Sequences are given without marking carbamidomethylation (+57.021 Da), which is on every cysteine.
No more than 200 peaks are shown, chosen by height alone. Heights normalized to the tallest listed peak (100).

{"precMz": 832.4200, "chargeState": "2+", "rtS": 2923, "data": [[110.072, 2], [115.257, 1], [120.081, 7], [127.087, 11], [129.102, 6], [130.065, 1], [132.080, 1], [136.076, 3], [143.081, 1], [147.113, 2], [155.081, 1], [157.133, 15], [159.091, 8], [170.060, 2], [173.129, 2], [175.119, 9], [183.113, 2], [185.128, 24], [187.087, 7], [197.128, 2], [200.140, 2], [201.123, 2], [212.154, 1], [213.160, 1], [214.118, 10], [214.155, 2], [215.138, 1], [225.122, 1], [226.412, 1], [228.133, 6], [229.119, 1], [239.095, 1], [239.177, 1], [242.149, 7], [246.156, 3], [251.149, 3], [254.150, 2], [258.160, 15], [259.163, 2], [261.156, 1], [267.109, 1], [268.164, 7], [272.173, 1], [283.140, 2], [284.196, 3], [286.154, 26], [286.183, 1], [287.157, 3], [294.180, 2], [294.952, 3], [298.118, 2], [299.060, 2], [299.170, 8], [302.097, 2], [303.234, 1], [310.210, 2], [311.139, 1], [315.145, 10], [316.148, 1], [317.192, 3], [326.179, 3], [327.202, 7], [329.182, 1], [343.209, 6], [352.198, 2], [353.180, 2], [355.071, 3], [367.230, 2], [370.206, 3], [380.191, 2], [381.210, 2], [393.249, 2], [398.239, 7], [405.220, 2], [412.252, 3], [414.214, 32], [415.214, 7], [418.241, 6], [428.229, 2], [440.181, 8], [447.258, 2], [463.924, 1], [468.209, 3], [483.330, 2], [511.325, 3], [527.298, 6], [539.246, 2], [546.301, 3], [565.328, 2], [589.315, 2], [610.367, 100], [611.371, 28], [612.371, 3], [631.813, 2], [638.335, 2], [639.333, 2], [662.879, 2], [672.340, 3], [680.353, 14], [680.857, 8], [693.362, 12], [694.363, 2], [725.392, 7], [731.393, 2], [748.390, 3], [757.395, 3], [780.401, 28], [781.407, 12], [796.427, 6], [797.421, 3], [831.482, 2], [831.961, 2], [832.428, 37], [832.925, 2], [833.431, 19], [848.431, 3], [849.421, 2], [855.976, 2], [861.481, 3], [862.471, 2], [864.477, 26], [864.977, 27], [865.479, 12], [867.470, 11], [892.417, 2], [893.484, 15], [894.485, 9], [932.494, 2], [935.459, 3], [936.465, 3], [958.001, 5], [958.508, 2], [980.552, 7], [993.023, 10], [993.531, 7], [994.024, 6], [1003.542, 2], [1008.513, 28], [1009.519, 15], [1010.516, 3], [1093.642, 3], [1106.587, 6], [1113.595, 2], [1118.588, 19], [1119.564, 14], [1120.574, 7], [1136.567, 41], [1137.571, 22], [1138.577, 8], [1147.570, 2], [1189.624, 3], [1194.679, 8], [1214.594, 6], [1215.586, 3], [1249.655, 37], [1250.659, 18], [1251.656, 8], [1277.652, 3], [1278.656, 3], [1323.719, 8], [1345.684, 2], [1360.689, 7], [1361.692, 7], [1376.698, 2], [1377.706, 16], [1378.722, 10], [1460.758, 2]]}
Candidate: VWQLQDLSFQTAAR with an M+1 precursor
How sure: 90%
Modifications: none; Elemental formula: C75H115N21O22; Theoretical neutral mass: 1661.8526 Da; Bond coverage: 12 of 13; From protein: UDP-glucose:glycoprotein glucosyltransferase 1 (UGGT1, Q9NYU2); Location: 320-333; Taxon: Homo sapiens; Observed mass: 1662.825 Da (M+1 peak); Stretches of unproven order: V1-W2
Marked peaks: 120.081 [F immonium] | 143.081 [internal AA] | 159.091 [W immonium] | 173.129 [internal LS-CO] | 175.119 [y1] | 183.113 [internal LS-H2O] | 201.123 [internal LS] | 214.155 [internal QL-CO] | 229.119 [internal DL] | 242.149 [internal QL] | 246.156 [y2] | 258.160 [a2] | 259.163 [a2 isotope] | 286.154 [b2] | 287.157 [b2 isotope] | 315.145 [internal WQ] | 316.148 [internal DLS] | 317.192 [y3] | 370.206 [internal QLQ] | 414.214 [b3] | 415.214 [b3 isotope] | 418.241 [y4] | 428.229 [internal WQL] | 527.298 [b4] | 546.301 [y5] | 638.335 [b5-NH3] | 639.333 [b5-NH3 isotope] | 680.353 [y12-H2O++] | 680.857 [y12-H2O++ isotope] | 693.362 [y6] | 694.363 [y6 isotope] | 780.401 [y7] | 781.407 [y7 isotope] | 893.484 [y8] | 894.485 [y8 isotope] | 1008.513 [y9] | 1009.519 [y9 isotope] | 1010.516 [y9 2nd isotope] | 1136.567 [y10] | 1137.571 [y10 isotope] | 1138.577 [y10 2nd isotope] | 1249.655 [y11] | 1250.659 [y11 isotope] | 1251.656 [y11 2nd isotope] | 1360.689 [y12-NH3] | 1361.692 [y12-NH3 isotope] | 1377.706 [y12]

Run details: Sample from Homo sapiens. enzyme=trypsin. MS2 fragmentation method: HCD.